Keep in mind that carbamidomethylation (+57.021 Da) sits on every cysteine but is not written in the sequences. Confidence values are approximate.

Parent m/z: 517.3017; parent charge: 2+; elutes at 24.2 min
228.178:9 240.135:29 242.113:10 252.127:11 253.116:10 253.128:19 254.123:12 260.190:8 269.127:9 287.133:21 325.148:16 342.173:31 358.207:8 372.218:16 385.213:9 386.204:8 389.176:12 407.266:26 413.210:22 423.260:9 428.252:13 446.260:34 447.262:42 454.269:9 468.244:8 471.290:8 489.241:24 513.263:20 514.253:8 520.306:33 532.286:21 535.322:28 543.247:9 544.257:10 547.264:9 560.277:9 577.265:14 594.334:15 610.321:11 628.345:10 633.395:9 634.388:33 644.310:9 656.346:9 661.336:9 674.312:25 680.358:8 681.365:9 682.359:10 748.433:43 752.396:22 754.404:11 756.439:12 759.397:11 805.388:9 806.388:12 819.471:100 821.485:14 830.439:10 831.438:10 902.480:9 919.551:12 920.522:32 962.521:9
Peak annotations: 407.266 is y3 | 535.322 is y4 | 634.388 is y5 | 748.433 is y6 | 819.471 is y7 | 920.522 is y8 | 610.321 is b6-NH3 | 287.133 is internal-TAN | 386.204 is internal-TANV | 413.210 is internal-ANVQ | 489.241 is internal-NVQF
Peptide candidates:
1) LTANVQFIK	99%
Modifications: none | Formula: C48H80N12O13 | Mass error: -7.7 ppm | Matched intensity: 33% | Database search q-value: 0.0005 | Species: Mus musculus | Order taken from the database: F7-K9

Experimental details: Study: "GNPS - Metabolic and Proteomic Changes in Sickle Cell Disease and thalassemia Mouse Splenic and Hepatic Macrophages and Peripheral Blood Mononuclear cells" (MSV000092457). The material is from Mus musculus. Recorded for this sample: material: spleen macrophages; health: beta-thalassemia; genotype: Hbbth3/+ (heterozygous beta1/beta2 globin deletion). The proteins were cleaved with trypsin. The mass spectrometer used for acquisition was timsTOF Pro 2.